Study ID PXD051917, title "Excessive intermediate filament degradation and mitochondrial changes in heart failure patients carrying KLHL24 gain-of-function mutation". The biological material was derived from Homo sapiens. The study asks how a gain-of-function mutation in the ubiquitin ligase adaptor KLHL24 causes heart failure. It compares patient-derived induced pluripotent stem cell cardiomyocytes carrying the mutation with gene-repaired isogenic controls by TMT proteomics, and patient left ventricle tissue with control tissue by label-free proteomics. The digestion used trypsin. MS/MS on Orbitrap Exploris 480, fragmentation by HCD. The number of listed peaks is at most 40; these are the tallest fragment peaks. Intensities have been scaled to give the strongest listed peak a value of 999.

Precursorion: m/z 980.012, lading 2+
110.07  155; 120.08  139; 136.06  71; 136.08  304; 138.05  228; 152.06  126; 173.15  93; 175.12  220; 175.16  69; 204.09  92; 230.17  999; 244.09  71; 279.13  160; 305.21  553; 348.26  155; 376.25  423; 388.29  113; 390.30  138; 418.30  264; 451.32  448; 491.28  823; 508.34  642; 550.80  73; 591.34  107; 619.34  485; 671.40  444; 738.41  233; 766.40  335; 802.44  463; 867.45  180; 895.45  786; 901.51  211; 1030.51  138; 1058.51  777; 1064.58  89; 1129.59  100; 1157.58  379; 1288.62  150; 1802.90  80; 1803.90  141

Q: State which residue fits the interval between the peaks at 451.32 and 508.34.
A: Gap: 57.02 | Match: glycine (G) | Residue mass: 57.02

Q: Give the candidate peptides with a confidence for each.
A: [+304.2071]-ADQFEYVMYGK[+304.2071], confident

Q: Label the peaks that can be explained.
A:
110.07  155 n/a; 120.08  139 immonium F; 136.06  71 n/a; 136.08  304 immonium Y; 138.05  228 n/a; 152.06  126 n/a; 173.15  93 n/a; 175.12  220 n/a; 175.16  69 n/a; 204.09  92 n/a; 230.17  999 n/a; 244.09  71 int(DQ); 279.13  160 n/a; 305.21  553 cleaved tag; 348.26  155 a_1; 376.25  423 b_1; 388.29  113 n/a; 390.30  138 n/a; 418.30  264 n/a; 451.32  448 y_1; 491.28  823 b_2; 508.34  642 y_2; 550.80  73 n/a; 591.34  107 a_3; 619.34  485 b_3; 671.40  444 y_3; 738.41  233 a_4; 766.40  335 b_4; 802.44  463 y_4; 867.45  180 a_5; 895.45  786 b_5; 901.51  211 y_5; 1030.51  138 a_6; 1058.51  777 b_6; 1064.58  89 y_6; 1129.59  100 a_7; 1157.58  379 b_7; 1288.62  150 b_8; 1802.90  80 n/a; 1803.90  141 n/a